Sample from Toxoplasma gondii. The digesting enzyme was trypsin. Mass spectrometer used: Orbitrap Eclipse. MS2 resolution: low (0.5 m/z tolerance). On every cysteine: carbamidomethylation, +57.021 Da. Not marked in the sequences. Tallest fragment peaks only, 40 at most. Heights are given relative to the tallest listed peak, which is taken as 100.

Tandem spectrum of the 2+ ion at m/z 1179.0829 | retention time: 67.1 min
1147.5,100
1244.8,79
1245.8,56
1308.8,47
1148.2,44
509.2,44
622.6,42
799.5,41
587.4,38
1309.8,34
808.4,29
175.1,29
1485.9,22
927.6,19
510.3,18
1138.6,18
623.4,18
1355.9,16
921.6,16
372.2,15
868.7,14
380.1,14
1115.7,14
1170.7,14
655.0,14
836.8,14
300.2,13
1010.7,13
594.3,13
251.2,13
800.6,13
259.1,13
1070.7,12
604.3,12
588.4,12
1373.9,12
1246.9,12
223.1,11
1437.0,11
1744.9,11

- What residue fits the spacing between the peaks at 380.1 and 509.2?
  The peaks are 129.1 apart, matching glutamate (E) with residue mass 129.0.

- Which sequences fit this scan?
  SYEELWLQPHM[+15.9949]KPDIIADR
Match probability: 0.99
Other candidates: -

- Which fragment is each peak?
  1308.8  y11
509.2  b4
799.5  y7
587.4  y5
1309.8  y11 iso1
808.4  b6
175.1  y1
927.6  y8
510.3  b4 iso1
921.6  b7
868.7  y14²⁺
380.1  b3
655.0  y11²⁺
594.3  a5
251.2  b2
800.6  y7 iso1
604.3  b5-H2O
588.4  y5 iso1
223.1  a2

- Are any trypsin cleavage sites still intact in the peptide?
  Count: 0.

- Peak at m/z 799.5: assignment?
  The annotation at m/z 799.5 is y7, which stands for the last 7 residues (PDIIADR), charge 1+.

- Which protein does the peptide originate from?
  Uncharacterized protein (TGME49_234250, S8ETW5), residues 1301 to 1319.

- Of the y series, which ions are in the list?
  y1, y5, y7, y8, y11 and y14.